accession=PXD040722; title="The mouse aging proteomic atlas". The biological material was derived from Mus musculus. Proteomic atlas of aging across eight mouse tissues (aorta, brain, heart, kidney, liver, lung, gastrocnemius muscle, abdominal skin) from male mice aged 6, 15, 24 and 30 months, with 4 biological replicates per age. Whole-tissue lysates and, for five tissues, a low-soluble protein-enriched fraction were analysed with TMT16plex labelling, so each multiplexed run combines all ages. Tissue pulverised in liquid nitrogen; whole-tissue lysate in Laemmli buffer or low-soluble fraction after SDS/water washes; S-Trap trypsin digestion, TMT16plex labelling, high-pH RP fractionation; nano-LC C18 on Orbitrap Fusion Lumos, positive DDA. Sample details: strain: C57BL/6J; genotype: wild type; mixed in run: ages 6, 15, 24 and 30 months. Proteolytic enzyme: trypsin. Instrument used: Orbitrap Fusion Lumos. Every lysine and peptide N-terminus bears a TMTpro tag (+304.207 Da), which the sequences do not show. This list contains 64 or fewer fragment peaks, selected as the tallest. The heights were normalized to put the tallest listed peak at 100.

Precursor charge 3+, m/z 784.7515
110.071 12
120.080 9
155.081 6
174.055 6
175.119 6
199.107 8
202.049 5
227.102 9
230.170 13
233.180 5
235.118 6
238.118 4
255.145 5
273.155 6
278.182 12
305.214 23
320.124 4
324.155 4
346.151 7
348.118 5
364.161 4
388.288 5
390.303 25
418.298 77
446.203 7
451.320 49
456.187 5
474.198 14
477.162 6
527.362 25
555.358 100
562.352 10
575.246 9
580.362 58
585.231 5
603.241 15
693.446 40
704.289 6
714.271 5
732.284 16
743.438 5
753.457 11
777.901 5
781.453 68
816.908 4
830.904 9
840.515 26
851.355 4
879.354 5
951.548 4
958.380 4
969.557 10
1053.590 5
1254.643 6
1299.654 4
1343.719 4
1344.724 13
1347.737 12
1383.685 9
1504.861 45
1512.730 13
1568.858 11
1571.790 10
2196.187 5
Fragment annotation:
110.071: Imm-H
120.080: Imm-F
155.081: internal PG
199.107: internal PE-CO
227.102: internal PE
235.118: internal HP
278.182: b(2) 2+
305.214: intact tag
320.124: internal TW[Dioxidation]
324.155: internal PEP
346.151: internal HPE-H2O
348.118: internal W[Dioxidation]E
364.161: internal HPE
390.303: a(1)
418.298: b(1)
451.320: y(1)
474.198: internal PGTW[Dioxidation]
477.162: internal W[Dioxidation]EE
527.362: a(2)
555.358: b(2)
562.352: y(2)-H2O
580.362: y(2)
603.241: internal PGTW[Dioxidation]E
693.446: y(3)
732.284: internal PGTW[Dioxidation]EE
753.457: a(4)
781.453: b(4)
840.515: y(4)
951.548: y(5)-H2O
969.557: y(5)
1254.643: b(8)
1383.685: b(9)
1512.730: b(10)
1571.790: y(10)
Peptide call: IHPEPGTW[Dioxidation]EEFLEK, probable
Mods: dioxidation on W8
Calculated mass: 2351.2295 Da
Error: +1.4 ppm
Explained intensity: 76%
Cleavages seen: 9 of 13
Source protein: Sulfotransferase 1 family member D1 (Sult1d1, Q3UZZ6)
Position in protein: 148-161
Species: Mus musculus